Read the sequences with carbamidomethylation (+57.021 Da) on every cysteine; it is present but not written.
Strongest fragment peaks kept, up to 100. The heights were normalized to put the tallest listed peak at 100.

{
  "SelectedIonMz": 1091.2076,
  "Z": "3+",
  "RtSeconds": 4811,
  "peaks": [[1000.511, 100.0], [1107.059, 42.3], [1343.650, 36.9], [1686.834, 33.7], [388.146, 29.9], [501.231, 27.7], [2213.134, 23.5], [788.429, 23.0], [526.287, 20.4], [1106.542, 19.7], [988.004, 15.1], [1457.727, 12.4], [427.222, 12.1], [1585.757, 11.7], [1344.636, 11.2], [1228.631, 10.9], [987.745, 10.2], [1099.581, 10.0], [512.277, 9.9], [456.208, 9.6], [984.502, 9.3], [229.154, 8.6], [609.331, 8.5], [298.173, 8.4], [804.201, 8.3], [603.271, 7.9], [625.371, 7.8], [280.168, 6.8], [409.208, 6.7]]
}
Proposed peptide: DTGNIFSEPVPLSEVTELDEVPDYLDHIK, probable
Mods: none
From protein: Isoform 2 of Peregrin (BRPF1, P55201-2)
Residues: 648-676
Assignments:
  388.15 b4
  427.22 int PLSE
  501.23 b5
  512.28 y4
  526.29 int PLSEV
  625.37 y5
  788.43 y6
  1000.51 y8
  1099.58 y9
  1106.54 y19++
  1228.63 y10
  1343.65 y11
  1585.76 b15
  1686.83 b16

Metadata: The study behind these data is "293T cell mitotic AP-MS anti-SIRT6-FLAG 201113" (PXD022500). Sampled organism(s): Homo sapiens. Sample details: strain: HEK293T; material: cells; treatment: paclitaxel (mitotic arrest); time: mitosis; medium: DMEM with 10% fetal bovine serum; extract: anti-FLAG immunoprecipitation, in-gel digest. The sample was digested using trypsin. Acquisition: HCD on Q Exactive HF.